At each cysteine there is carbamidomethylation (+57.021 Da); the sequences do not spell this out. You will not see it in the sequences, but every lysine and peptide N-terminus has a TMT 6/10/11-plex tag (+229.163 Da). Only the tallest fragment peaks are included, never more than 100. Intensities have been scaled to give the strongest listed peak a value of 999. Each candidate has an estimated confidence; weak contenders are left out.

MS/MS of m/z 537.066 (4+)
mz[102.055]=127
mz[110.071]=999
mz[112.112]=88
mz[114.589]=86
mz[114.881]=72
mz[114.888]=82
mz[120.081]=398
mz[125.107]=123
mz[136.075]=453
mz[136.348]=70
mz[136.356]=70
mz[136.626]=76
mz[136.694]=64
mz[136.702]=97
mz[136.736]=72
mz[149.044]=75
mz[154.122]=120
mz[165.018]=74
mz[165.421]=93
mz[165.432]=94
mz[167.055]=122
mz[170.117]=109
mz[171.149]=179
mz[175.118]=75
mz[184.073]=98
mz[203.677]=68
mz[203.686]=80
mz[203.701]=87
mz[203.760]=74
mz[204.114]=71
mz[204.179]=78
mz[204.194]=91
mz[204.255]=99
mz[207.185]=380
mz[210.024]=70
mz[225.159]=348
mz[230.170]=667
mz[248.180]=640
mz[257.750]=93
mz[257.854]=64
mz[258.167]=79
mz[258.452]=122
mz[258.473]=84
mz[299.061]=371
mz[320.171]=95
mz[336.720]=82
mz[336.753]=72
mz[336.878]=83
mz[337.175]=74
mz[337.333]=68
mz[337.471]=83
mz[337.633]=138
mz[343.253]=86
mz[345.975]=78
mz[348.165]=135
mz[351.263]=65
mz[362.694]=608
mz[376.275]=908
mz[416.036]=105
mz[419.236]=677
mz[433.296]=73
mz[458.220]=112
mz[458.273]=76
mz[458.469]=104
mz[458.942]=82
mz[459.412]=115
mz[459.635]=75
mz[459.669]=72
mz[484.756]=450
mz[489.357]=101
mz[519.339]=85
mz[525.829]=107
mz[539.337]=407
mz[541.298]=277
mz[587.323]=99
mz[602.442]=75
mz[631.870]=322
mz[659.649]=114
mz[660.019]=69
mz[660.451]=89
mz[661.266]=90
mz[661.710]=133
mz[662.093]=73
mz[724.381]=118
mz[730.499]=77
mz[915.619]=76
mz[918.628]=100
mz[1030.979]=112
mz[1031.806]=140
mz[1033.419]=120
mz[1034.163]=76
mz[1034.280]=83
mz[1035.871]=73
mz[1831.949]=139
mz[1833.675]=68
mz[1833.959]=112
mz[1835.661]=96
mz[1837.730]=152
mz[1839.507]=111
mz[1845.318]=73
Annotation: {"y1 +K": 376.275, "y2 +Y": 539.337, "b3 +DLE": 587.323, "b4 +H": 724.381, "b4^2": 362.694, "b5^2 +L": 419.236, "b6^2 +M": 484.756, "b7^2 +L": 541.298, "Imm-E": 102.055, "Imm-H": 110.071, "Imm-Y": 136.075, "intact tag": 230.170}
Suggested sequence: DLEHLMLLIGELYK
Estimated confidence: 99%
PTMs: only the fixed ones; Elemental formula: C94[13C]8H167N19[15N]2O26S; Explained intensity: 37%; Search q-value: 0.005; Source protein: MKIAA0225 protein (Nup205, Q6ZQG1); Protein positions: 497-510; Organism: Mus musculus; Observed mass: 2144.235 Da

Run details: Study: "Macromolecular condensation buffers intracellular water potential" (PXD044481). Sampled organism(s): Mus musculus. Sample details: material: primary lung fibroblasts; tmt channels: control, hypoosmotic, hyperosmotic, low temperature, high temperature (duplicates) mixed in one run. The proteins underwent trypsin digestion. The mass spectrometer used was Q Exactive, with HCD as the fragmentation method.